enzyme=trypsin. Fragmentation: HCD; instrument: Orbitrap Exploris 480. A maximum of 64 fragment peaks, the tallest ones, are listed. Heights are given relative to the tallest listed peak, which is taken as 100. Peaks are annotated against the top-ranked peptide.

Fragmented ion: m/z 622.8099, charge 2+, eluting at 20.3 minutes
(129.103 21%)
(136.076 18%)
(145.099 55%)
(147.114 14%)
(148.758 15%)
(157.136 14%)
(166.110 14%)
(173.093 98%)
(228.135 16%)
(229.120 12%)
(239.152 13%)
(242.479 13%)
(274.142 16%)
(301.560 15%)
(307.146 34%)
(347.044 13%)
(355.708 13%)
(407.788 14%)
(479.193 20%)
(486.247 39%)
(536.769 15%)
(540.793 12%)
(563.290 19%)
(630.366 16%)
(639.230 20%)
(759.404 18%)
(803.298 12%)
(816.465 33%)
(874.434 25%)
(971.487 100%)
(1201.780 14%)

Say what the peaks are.
147.114	y1 +K
630.366	y5
759.404	y6 +E
874.434	y7 +D
971.487	y8 +P
486.247	y8 2+
536.769	y9 2+ +T
173.093	b2 +TA
274.142	b3 +T
129.103	y1-H2O
563.290	y10-H2O 2+
145.099	a2
228.135	internal NL

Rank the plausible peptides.
TATPDENLQQK
Assignment confidence: very strong
Lower-ranked matches: -

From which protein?
Protein PRRC2C-like (LOC113493000, A0A7E5VE28), residues 1481 to 1491.